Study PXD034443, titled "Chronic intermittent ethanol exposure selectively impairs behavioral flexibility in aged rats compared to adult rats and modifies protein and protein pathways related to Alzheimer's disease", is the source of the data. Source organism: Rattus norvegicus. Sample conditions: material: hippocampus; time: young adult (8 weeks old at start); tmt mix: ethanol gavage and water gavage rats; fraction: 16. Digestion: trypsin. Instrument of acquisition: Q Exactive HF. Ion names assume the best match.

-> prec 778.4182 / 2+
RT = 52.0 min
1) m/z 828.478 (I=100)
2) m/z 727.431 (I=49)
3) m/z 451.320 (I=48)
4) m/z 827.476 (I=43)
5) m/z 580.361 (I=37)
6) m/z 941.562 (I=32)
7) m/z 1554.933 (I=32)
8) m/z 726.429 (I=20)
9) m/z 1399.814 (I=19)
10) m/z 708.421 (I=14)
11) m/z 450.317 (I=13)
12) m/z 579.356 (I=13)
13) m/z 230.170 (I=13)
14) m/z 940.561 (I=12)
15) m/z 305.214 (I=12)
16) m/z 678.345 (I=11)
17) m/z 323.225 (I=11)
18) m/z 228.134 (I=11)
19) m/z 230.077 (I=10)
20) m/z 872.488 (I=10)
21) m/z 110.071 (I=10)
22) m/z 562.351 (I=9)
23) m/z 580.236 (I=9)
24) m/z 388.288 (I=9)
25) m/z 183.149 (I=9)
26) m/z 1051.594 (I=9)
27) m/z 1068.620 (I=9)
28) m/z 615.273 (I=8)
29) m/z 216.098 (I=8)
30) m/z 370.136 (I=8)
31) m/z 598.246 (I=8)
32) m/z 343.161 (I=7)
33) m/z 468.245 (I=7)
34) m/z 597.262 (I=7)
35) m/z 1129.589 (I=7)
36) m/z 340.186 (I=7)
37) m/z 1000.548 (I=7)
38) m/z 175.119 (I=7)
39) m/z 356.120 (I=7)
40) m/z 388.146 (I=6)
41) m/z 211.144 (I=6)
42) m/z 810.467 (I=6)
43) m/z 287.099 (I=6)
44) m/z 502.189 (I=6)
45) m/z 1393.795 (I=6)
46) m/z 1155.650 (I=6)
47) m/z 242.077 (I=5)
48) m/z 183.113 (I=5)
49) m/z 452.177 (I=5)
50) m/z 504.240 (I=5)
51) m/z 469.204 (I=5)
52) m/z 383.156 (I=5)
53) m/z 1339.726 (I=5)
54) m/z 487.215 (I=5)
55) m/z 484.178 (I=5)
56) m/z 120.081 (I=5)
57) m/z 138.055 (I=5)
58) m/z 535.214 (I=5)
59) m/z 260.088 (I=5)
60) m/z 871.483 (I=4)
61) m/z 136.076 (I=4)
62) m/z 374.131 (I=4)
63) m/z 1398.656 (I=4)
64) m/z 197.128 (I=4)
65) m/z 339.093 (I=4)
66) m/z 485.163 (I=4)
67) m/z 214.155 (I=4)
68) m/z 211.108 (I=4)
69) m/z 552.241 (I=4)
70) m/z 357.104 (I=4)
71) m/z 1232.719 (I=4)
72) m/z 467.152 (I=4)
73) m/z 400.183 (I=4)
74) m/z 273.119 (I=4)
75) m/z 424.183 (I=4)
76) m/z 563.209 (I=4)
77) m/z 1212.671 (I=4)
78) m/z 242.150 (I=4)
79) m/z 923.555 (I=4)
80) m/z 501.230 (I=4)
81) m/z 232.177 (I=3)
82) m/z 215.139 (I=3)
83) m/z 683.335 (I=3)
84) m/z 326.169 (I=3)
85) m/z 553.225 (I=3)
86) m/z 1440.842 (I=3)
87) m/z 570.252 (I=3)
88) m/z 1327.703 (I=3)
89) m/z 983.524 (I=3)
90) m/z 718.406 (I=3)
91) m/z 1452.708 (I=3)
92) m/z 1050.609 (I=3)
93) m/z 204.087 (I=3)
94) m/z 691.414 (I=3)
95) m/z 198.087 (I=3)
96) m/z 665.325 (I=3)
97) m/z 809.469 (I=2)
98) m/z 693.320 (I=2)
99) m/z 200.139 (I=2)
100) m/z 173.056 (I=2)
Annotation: y1 451.320, y2 580.361, y3 727.431, y4 828.478, y5 941.562, b2 228.134, b3 343.161, b4 400.183, b5 487.215, b6 615.273, y2-H2O 562.351, y4-H2O 810.467, y5-H2O 923.555, b2-NH3 211.108, b4-NH3 383.156, b5-H2O 469.204, b6-H2O 597.262, b6-NH3 598.246, a2 200.139, internal DG 173.056, internal IT-H2O 197.128, internal SQ-H2O 198.087, internal QI-CO 214.155, internal IT 215.139, internal SQ 216.098, internal ND 230.077, internal DGS-H2O 242.077, internal QI 242.150, internal DGS 260.088, internal GSQ 273.119, internal NDG 287.099, internal NDGS 374.131, internal DGSQ 388.146, imm(F) 120.081, intact tag 305.214
Peptide: LNDGSQITFEK[TMTpro] 99%
PTMs: a TMTpro tag on K11 | Precursor error: +0.3 ppm | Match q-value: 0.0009 | From protein: Apoptosis-inducing factor 1, mitochondrial (Aifm1, Q9JM53) | Position in protein: 244-254 | Species: Rattus norvegicus